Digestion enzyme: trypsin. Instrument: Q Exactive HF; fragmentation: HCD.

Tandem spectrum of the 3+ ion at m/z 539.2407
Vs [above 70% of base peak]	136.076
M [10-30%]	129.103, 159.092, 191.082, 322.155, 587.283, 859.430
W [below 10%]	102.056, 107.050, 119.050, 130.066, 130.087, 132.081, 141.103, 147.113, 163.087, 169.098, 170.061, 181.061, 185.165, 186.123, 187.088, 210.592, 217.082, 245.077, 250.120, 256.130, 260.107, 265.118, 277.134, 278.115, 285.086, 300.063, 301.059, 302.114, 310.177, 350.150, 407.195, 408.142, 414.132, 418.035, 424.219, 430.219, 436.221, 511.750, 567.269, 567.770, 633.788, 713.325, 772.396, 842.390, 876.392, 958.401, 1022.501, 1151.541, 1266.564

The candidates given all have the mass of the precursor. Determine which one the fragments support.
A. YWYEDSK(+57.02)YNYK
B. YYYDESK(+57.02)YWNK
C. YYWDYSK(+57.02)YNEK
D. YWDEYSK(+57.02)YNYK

D

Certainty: 0.90
Fragment matches: Imm-E at 102.056 | y1-H2O+ at 129.103 | y1-NH3+ at 130.087 | Imm-Y at 136.076 | y1+ at 147.113 | Imm-W at 159.092 | int DE-CO at 217.082 | int DE at 245.077 | int YN-CO at 250.120 | int YN at 278.115 | int WD at 302.114 | y2+ at 310.177 | a2+ at 322.155 | b2+ at 350.150 | y3-NH3+ at 407.195 | int DEY at 408.142 | y3+ at 424.219 | y6++ at 430.219 | int YSK(+57.02) at 436.221 | y7++ at 511.750 | y8-H2O++ at 567.269 | y8-H2O++ 13C at 567.770 | y4+ at 587.283 | y9++ at 633.788 | y5+ at 772.396 | y6+ at 859.430 | y7+ at 1022.501 | y8+ at 1151.541 | y9+ at 1266.564